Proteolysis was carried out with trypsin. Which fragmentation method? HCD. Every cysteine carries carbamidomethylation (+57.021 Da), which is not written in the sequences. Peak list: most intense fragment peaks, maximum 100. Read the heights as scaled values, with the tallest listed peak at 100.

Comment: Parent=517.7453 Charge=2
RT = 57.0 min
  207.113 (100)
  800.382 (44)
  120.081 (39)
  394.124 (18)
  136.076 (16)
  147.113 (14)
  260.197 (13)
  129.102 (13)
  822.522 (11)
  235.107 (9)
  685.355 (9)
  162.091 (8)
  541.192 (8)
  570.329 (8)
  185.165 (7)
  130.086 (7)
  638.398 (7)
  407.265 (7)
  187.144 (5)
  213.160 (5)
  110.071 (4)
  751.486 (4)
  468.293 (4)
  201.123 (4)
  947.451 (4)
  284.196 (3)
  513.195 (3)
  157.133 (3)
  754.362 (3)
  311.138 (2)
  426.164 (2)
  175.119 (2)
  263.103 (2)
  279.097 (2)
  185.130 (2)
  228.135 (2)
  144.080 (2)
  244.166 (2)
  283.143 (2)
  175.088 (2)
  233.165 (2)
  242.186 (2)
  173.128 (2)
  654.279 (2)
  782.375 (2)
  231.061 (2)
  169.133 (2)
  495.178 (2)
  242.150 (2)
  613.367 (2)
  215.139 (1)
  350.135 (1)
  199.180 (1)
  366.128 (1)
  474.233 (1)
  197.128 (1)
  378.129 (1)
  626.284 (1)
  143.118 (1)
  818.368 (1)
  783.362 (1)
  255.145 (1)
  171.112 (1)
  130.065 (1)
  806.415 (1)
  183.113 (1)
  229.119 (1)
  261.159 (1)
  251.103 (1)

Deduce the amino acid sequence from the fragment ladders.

Precursor (2+) at m/z 517.7453: neutral mass 1033.476 Da.

y series, read from the C-terminus, beginning at water plus a proton (19.018):
y1 147.113: +128.095 = K
y2 260.197: +113.084 = L/I
y3 407.265: +147.068 = F
y4 570.329: +163.064 = Y
y5 685.355: +115.026 = D
y6 800.382: +115.027 = D
y7 947.451: +147.069 = F
Whole peptide (MH+) minus the last y ion: 87.03 = S

In the b series, reading runs from the N-terminus and begins at a proton (1.007):
b2 235.107: +234.100 = a gap that may be A + Y, or F + S, or H + P (this step gives no order)
b3 350.135: +115.028 = D

The peptide in the match is SFDDYFLK, at 1033.476 Da by calculation. The masses do not tell L from I, so that choice is not read from the ladders.

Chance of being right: 0.99
Fragment annotation: 147.113 y1+; 260.197 y2+; 407.265 y3+; 570.329 y4+; 685.355 y5+; 800.382 y6+; 947.451 y7+; 474.233 y7++; 235.107 b2+; 350.135 b3+; 129.102 y1-H2O+; 130.086 y1-NH3+; 242.186 y2-H2O+; 782.375 y6-H2O+; 783.362 y6-NH3+; 207.113 a2+; 231.061 internal DD; 233.165 internal FL-CO; 251.103 internal DY-CO; 261.159 internal FL; 263.103 internal FD; 279.097 internal DY; 283.143 internal YF-CO; 311.138 internal YF; 378.129 internal FDD; 394.124 internal DDY; 426.164 internal DYF; 541.192 internal FDDY; 120.081 imm. F; 136.076 imm. Y